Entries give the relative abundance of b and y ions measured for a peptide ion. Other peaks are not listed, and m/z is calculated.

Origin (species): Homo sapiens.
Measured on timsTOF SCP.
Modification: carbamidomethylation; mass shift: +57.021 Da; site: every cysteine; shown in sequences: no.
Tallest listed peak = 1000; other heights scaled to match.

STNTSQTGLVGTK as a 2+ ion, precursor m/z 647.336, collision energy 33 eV
> 248.1605 ... 445 [y2]
> 303.1299 ... 252 [b3]
> 305.1819 ... 534 [y3]
> 404.1776 ... 462 [b4]
> 404.2504 ... 353 [y4]
> 491.2096 ... 260 [b5]
> 517.3344 ... 160 [y5]
> 574.3559 ... 214 [y6]
> 675.4036 ... 1000 [y7]
> 803.4622 ... 525 [y8]
> 890.4942 ... 244 [y9]
> 991.5419 ... 252 [y10]
> 1105.5848 ... 92 [y11]
> 1206.6324 ... 92 [y12]

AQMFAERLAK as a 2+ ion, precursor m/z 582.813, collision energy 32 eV
> 331.1435 ... 350 [b3]
> 487.3351 ... 221 [y4]
> 616.3777 ... 371 [y5]
> 678.2916 ... 153 [b6]
> 687.4148 ... 1000 [y6]
> 834.3927 ... 85 [b7]
> 834.4832 ... 571 [y7]
> 947.4767 ... 150 [b8]
> 965.5237 ... 597 [y8]
> 1018.5139 ... 118 [b9]

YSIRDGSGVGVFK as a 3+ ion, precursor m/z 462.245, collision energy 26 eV
> 393.2496 ... 692 [y3]
> 450.2711 ... 221 [y4]
> 549.3395 ... 490 [y5]
> 567.8170 ... 904 [y11^2]
> 611.3329 ... 1000 [y12^2]
> 836.3897 ... 394 [b8]
> 865.4414 ... 769 [y9]

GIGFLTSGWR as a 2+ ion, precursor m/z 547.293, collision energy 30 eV
> 228.1343 ... 336 [b3]
> 375.2027 ... 230 [b4]
> 418.2197 ... 442 [y3]
> 488.2867 ... 187 [b5]
> 505.2518 ... 254 [y4]
> 589.3344 ... 163 [b6]
> 606.2994 ... 929 [y5]
> 676.3665 ... 336 [b7]
> 719.3835 ... 933 [y6]
> 866.4519 ... 1000 [y7]
> 923.4734 ... 961 [y8]

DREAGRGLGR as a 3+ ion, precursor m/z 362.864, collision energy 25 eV
> 232.1404 ... 476 [y2]
> 272.1353 ... 293 [b2]
> 308.1879 ... 869 [y6^2]
> 343.7065 ... 403 [y7^2]
> 345.2245 ... 523 [y3]
> 401.1779 ... 136 [b3]
> 402.2459 ... 372 [y4]
> 408.2278 ... 1000 [y8^2]
> 472.2150 ... 435 [b4]
> 529.2365 ... 366 [b5]

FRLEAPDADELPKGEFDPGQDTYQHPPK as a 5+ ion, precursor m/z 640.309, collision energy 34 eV
> 244.1656 ... 234 [y2]
> 304.1768 ... 392 [b2]
> 341.2183 ... 553 [y3]
> 385.2032 ... 341 [y6^2]
> 415.2138 ... 77 [b7^2]
> 417.2609 ... 450 [b3]
> 435.7271 ... 447 [y7^2]
> 478.2773 ... 319 [y4]
> 493.2405 ... 414 [y8^2]
> 546.3035 ... 685 [b4]
> 557.2698 ... 425 [y9^2]
> 585.7805 ... 326 [y10^2]
> 606.3358 ... 260 [y5]
> 617.3406 ... 1000 [b5]
> 634.3069 ... 732 [y11^2]
> 714.3933 ... 278 [b6]
> 765.3546 ... 249 [y13^2]
> 769.3992 ... 399 [y6]
> 770.3937 ... 179 [b14^2]
> 829.4203 ... 341 [b7]
> 829.8759 ... 37 [y14^2]
> 834.9150 ... 308 [b15^2]
> 858.3867 ... 256 [y15^2]
> 870.4468 ... 121 [y7]
> 900.4574 ... 220 [b8]
> 908.4492 ... 388 [b16^2]
> 965.9627 ... 271 [b17^2]
> 970.9605 ... 432 [y17^2]
> 985.4738 ... 293 [y8]
> 1015.4843 ... 172 [b9]
> 1092.0238 ... 355 [y19^2]
> 1113.5323 ... 370 [y9]
> 1144.5270 ... 194 [b10]
> 1170.5538 ... 190 [y10]
> 1267.6066 ... 260 [y11]
> 1382.6335 ... 201 [y12]